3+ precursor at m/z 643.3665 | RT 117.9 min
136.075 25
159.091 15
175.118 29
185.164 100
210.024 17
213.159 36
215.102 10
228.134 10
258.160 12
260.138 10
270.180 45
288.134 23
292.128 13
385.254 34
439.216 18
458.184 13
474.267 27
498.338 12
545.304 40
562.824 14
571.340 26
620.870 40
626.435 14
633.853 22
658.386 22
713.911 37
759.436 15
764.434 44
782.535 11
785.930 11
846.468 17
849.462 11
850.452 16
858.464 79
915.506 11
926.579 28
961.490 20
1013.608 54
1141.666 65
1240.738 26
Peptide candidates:
1. VLGMTWVQSGSGVKLPIR (99%)
Chemical formula: C87H146N24O23S; Share of listed intensity explained: 70%; Cleavages seen: 12 of 17; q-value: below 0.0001; Protein: PvdN (pvdN, G3XCY5); Location: 197-214; Protein's organism: Pseudomonas aeruginosa; Order taken from the database: V1-L2, G10-V13, P16-I17
Peak labels:
136.075 25 ?
159.091 15 Imm-W
175.118 29 y1
185.164 100 a2
210.024 17 ?
213.159 36 b2
215.102 10 ?
228.134 10 internal VQ
258.160 12 ?
260.138 10 internal TW-CO
270.180 45 b3
288.134 23 internal TW
292.128 13 ?
385.254 34 y3
439.216 18 ?
458.184 13 ?
474.267 27 ?
498.338 12 y4
545.304 40 ?
562.824 14 y11-NH3++
571.340 26 y11++
620.870 40 y12++
626.435 14 y5
633.853 22 ?
658.386 22 ?
713.911 37 y13++
759.436 15 ?
764.434 44 y14++
782.535 11 ?
785.930 11 ?
846.468 17 ?
849.462 11 y16-H2O++
850.452 16 ?
858.464 79 y16++
915.506 11 ?
926.579 28 y9
961.490 20 ?
1013.608 54 y10
1141.666 65 y11
1240.738 26 y12

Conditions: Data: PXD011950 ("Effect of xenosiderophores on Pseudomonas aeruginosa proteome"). The sample comes from Pseudomonas aeruginosa PAO1. Experimental condition: strain: PAO1; material: cell lysate; medium: iron-starvation medium. Peptides were produced with trypsin as the protease. These spectra were measured on Q Exactive.